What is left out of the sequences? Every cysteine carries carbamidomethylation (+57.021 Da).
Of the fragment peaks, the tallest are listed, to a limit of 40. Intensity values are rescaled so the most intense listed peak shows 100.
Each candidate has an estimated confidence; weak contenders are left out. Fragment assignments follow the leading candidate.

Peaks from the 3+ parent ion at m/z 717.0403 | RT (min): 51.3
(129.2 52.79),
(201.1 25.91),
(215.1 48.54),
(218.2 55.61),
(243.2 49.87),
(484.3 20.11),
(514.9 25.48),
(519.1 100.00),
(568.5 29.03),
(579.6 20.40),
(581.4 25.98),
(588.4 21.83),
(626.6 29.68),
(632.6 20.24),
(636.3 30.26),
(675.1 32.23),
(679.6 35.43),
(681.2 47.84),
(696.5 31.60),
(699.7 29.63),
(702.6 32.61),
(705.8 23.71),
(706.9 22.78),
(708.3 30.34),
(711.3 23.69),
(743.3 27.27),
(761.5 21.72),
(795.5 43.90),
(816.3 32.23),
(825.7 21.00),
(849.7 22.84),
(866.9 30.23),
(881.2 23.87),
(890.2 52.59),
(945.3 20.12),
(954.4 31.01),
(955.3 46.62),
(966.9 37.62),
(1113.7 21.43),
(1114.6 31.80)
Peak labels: 519.1 [y9^2], 218.2 [y2], 129.2 [y1-18], 243.2 [b2], 215.1 [a2], 795.5 [y7], 966.9 [b18^2], 679.6 [y19^3], 954.4 [y18^2], 866.9 [b16^2], 581.4 [y5], 201.1 [y2-17], 711.3 [p-18^3], 1113.7 [b11], 945.3 [y18-18^2], 484.3 [y14^3 or b4-17]
Proposed peptide: LEEEKAGIAGDIKDVYAEAK
Conf.: 90%
Molecular formula: C94H153N23O34
Share of listed intensity explained: 47%
Bond coverage: 7 of 19
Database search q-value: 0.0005
Source protein: UPF0335 protein BK022_24425 (BK022_24425, A0A1S1P472)
Protein positions: 29-48
Order not shown by the fragments: E3-D11, I12-K13, D14-V15, A17-E18, A19-K20

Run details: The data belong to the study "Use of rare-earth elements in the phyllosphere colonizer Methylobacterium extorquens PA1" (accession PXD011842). Source species: Methylorubrum extorquens PA1. Sample conditions: strain: PA1; material: bacterial cells; setting: in planta (Arabidopsis thaliana phyllosphere). Cleaved with trypsin. Mass spectrometer Orbitrap Fusion, fragmentation HCD. The fragment scans are low resolution (about ±0.5 m/z).